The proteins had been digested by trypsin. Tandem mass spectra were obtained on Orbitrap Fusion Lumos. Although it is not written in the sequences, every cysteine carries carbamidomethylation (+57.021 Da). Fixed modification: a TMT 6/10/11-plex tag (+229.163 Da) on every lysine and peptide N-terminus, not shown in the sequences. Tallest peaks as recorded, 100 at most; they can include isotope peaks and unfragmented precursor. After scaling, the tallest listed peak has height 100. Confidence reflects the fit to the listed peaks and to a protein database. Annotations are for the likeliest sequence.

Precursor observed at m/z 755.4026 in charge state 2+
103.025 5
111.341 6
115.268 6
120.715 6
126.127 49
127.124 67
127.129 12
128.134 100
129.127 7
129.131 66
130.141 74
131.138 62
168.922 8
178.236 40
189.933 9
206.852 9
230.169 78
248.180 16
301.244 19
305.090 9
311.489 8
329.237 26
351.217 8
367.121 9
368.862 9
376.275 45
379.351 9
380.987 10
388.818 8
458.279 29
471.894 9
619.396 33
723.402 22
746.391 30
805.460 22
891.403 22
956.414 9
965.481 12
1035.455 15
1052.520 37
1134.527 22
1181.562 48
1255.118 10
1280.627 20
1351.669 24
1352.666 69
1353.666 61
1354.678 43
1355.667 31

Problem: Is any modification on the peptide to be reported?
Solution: No modification to report.

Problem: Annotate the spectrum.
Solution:
126.13 reporter ion
127.12 reporter ion
127.13 reporter ion
128.13 reporter ion
129.13 reporter ion
129.13 reporter ion
130.14 reporter ion
131.14 reporter ion
230.17 cleaved tag
301.24 a1
305.09 internal-SCG
329.24 b1
376.28 y1
458.28 b2
619.40 y4
746.39 parent-H2O++
805.46 y6
891.40 b6
965.48 y7
1035.46 b8
1052.52 y8
1134.53 b9
1181.56 y9

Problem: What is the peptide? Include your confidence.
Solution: VESCGEGSVK
Confidence: near certain, 99%

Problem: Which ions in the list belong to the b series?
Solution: b1, b2, b6, b8 and b9.

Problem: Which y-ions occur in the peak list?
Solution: y1, y4, y6, y7, y8 and y9.

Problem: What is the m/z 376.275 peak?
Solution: m/z 376.275: y1, the last residue (K), charge 1+.

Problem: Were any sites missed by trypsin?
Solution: It has none.